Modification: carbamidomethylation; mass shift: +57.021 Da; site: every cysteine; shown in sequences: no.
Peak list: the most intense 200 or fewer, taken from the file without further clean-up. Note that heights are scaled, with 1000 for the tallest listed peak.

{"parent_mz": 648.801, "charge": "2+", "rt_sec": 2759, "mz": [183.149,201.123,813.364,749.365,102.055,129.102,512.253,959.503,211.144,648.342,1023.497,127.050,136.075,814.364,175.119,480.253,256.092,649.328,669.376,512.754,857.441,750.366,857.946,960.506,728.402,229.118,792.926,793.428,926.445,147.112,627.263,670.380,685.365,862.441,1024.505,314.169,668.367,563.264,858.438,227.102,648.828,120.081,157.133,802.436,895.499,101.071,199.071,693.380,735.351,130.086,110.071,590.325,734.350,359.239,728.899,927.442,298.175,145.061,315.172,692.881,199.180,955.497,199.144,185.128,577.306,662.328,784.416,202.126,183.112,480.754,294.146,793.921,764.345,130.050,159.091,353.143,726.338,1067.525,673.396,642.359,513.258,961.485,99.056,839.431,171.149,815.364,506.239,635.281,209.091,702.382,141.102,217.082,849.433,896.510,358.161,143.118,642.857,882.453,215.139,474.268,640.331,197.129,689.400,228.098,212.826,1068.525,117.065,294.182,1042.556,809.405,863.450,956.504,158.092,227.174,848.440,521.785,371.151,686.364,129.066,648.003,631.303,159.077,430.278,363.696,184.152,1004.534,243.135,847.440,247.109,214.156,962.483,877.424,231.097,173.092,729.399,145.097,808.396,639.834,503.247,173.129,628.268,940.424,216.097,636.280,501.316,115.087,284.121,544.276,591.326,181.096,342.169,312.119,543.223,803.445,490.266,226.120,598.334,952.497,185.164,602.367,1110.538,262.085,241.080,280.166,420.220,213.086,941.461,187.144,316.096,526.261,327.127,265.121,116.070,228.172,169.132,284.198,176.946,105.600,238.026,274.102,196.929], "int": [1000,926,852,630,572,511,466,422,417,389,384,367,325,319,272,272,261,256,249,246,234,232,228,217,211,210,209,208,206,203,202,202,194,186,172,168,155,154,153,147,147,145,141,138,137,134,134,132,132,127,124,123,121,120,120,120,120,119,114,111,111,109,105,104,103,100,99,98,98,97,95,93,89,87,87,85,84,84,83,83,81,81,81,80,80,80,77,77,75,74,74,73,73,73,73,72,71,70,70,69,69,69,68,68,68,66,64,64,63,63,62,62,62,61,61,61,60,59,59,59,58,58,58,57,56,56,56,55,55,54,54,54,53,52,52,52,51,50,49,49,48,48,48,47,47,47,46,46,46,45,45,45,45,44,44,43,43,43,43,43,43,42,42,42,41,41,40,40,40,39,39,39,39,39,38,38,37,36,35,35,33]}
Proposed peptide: GSEPISVM(ox)WM(ox)K
Confidence: 99%
Competing matches: none in contention
Calculated monoisotopic mass: 1295.5890 Da
Intensity explained: 37%
Bond coverage: 8 of 10
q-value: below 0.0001
From protein: Titin (Ttn, A2ASS6)
Position in protein: 4837-4847
Ions assigned: 102.055 immonium E | 117.065 a2+ | 127.050 b2-H2O+ | 129.102 y1-H2O+ | 130.086 y1-NH3+ | 145.061 b2+ | 147.112 y1+ | 159.091 immonium W | 256.092 b3-H2O+ | 274.102 b3+ | 280.166 internal PIS-H2O | 294.146 y2+ | 298.175 internal PIS | 353.143 b4-H2O+ | 371.151 b4+ | 480.253 y8-CH4SO++ | 480.754 y8-CH4SO++ 13C | 503.247 y8-H2O++ | 512.253 y8++ | 512.754 y8++ 13C | 513.258 y8++ 13C2 | 544.276 internal PISVM(ox) | 563.264 y4-CH4SO+ | 627.263 y4+ | 628.268 y4+ 13C | 662.328 y5-CH4SO+ | 726.338 y5+ | 749.365 y6-CH4SO+ | 750.366 y6-CH4SO+ 13C | 813.364 y6+ | 814.364 y6+ 13C | 815.364 y6+ 13C2 | 862.441 y7-CH4SO+ | 863.450 y7-CH4SO+ 13C | 926.445 y7+ | 927.442 y7+ 13C | 959.503 y8-CH4SO+ | 960.506 y8-CH4SO+ 13C | 1023.497 y8+ | 1024.505 y8+ 13C

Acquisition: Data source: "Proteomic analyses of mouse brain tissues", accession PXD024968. The sample originates from Mus musculus. Proteolysis: trypsin. The instrument in this experiment was Q Exactive HF; ions were fragmented by HCD.